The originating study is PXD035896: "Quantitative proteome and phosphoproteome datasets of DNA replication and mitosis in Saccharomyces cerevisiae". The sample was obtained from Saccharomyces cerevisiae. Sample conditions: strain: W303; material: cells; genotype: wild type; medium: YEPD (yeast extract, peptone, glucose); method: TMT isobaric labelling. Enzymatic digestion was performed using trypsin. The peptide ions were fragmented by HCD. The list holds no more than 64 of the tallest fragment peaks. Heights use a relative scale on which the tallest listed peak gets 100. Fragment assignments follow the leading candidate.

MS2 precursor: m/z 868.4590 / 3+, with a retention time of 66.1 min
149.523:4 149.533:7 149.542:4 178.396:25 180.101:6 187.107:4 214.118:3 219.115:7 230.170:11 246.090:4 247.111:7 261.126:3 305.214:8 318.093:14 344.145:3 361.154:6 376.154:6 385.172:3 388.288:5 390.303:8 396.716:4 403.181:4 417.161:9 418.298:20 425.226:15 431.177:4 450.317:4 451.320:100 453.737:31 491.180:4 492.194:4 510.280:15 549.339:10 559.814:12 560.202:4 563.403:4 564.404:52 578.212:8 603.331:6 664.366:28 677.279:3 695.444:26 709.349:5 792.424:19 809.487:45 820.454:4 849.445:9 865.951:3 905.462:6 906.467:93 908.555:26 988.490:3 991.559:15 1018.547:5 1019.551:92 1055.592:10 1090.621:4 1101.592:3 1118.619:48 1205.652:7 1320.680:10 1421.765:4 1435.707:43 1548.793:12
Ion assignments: y1 +K[+304.2071] at 451.320, y2 +I at 564.404, y3 +M at 695.444, y4 +N at 809.487, y5 +V at 908.555, y6 +M[+15.9949] at 1055.592, b1 +[+304.2071]-I at 418.298, b2 +M at 549.339, b3 +D at 664.366, b4 +Q at 792.424, b5 +G at 849.445, b6 +G at 906.467, b7 +L at 1019.551, b8 +V at 1118.619, b9 +S at 1205.652, b10 +D at 1320.680, b11 +D at 1435.707, b12 +I at 1548.793, y10-CH4SO at 1421.765, b8-NH3 at 1101.592, a1 at 390.303, a7 at 991.559, a8 at 1090.621, int. VS at 187.107, int. VN at 214.118, int. M[+15.9949]V-CO at 219.115, int. NM at 246.090, int. M[+15.9949]V at 247.111, int. IM[+15.9949] at 261.126, int. SDD at 318.093, int. DDI at 344.145, int. M[+15.9949]VN at 361.154, int. DIM[+15.9949] at 376.154, int. VSDD at 417.161, int. SDDI at 431.177, int. DDIM[+15.9949] at 491.180, int. M[+15.9949]VNM at 492.194, intact tag at 305.214
Best match: [+304.2071]-IMDQGGLVSDDIM[+15.9949]VNMIK[+304.2071]
Certainty: 90%
Next best: -
Mods: a TMTpro tag on the N-terminus, oxidation on M13 and a TMTpro tag on K18
Molecular formula: C99[13C]14H193N23[15N]4O35S3
Monoisotopic mass: 2602.3666 Da
Cleavages seen: 17 of 17
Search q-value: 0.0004
From protein: Adenylate kinase (ADK1, P07170)
Position in protein: 58-75
Organism: Saccharomyces cerevisiae
Neutral mass: 2602.355 Da
Stretches of unproven order: none